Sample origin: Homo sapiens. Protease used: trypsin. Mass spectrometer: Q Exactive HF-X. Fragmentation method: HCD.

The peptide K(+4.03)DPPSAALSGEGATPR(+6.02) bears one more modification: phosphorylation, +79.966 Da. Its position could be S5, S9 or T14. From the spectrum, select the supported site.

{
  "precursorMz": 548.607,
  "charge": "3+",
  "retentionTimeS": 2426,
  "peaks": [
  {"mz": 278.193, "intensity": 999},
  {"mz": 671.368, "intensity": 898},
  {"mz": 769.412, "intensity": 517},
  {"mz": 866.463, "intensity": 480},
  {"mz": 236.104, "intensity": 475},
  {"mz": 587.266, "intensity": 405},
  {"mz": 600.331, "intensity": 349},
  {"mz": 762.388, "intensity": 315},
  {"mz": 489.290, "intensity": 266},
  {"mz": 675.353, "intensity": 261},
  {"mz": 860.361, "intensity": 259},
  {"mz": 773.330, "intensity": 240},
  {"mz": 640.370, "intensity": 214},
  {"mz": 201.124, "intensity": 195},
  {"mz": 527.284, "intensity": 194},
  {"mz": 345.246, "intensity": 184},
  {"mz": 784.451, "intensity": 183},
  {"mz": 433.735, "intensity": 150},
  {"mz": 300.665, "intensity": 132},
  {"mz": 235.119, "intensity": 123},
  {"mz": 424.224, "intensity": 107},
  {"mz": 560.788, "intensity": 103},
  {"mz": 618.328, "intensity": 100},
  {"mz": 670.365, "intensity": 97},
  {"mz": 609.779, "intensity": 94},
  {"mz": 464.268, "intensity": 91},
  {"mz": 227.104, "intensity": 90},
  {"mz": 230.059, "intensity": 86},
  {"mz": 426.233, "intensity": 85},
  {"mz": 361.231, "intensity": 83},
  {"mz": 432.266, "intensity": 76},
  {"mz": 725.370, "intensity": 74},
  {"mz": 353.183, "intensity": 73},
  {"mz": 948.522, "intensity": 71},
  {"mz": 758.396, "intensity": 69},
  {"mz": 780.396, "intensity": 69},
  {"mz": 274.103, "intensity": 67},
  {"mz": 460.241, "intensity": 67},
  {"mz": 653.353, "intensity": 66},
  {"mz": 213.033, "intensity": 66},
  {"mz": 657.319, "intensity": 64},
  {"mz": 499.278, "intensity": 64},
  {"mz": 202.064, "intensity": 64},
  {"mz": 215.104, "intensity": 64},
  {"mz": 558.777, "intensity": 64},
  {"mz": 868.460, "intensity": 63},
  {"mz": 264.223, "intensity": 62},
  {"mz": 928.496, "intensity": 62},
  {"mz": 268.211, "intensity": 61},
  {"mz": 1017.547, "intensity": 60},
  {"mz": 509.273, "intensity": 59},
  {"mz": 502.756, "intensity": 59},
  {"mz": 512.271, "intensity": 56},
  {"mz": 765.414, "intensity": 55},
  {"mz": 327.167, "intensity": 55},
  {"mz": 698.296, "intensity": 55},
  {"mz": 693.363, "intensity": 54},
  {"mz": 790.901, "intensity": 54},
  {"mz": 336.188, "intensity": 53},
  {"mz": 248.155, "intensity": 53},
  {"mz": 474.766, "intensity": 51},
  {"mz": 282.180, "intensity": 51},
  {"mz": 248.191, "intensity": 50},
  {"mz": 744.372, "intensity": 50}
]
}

Checked against y5 at 587.266 and y7 at 773.330: T14 fits, no fit for S9. What is seen for y5 at 587.266, b6 at 600.331 and b7 at 671.368 fits T14 and does not fit S5. The answer is T14, corresponding to K(+4.03)DPPSAALSGEGAT(+79.97)PR(+6.02).

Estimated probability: 0.99
Fragment ions: y2 278.193, y5 587.266, y7 773.330, y8 860.361, b2 248.155, b6 600.331, b6(2+) 300.665, b7 671.368, b7(2+) 336.188, b8 784.451, y3-H3PO4 361.231, y4-H3PO4 432.266, y5-H3PO4 489.290, y6-H3PO4 618.328, y6-H2O 698.296, y7-H3PO4 675.353, y8-H3PO4 762.388, y11-H3PO4 1017.547, y11-H3PO4(2+) 509.273, b5-NH3 512.271, b7-H2O 653.353, LS internal 201.124, SGE internal 274.103, PSAA internal 327.167, PPSA internal 353.183, PSAALS internal 527.284